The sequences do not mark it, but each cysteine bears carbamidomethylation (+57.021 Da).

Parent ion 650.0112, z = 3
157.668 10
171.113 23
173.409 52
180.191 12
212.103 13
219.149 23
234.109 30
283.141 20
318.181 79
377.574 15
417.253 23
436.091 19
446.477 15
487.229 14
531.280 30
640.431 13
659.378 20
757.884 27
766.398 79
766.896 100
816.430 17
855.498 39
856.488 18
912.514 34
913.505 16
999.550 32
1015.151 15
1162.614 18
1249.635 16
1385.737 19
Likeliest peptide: AVFVPNASYSGPVKPSLSQ - secure, 99%
Elemental formula: C89H138N22O27 | Theoretical neutral mass: 1947.0102 Da | Intensity explained: 69% | Cleavages seen: 11 of 18 | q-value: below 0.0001 | Protein: Periplasmic oligopeptide-binding protein (oppA, A0A0D8FXN5) | Location: 278-296 | Observed mass: 1947.012 Da | Cleavage: one end was not made by the enzyme | Stretches of unproven order: A1-V2, P5-A7, P12-V13, P15-L17, S18-Q19
Marked peaks:
766.90,y15 2+ isotope
318.18,b3
766.40,y15 2+
855.50,y8
912.51,y9
999.55,y10
234.11,y2
531.28,y5
757.88,y15-NH3 2+
171.11,b2
417.25,b4
283.14,int PNA
659.38,y6
1162.61,y11
1249.64,y12
212.10,int PN

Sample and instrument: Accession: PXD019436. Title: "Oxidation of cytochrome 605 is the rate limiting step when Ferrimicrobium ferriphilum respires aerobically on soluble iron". Organism(s): Ferrimicrobium acidiphilum DSM 19497. Experimental condition: strain: DSM 19497; material: cells. The proteins underwent trypsin digestion. Recorded with HCD fragmentation (instrument: Orbitrap Fusion).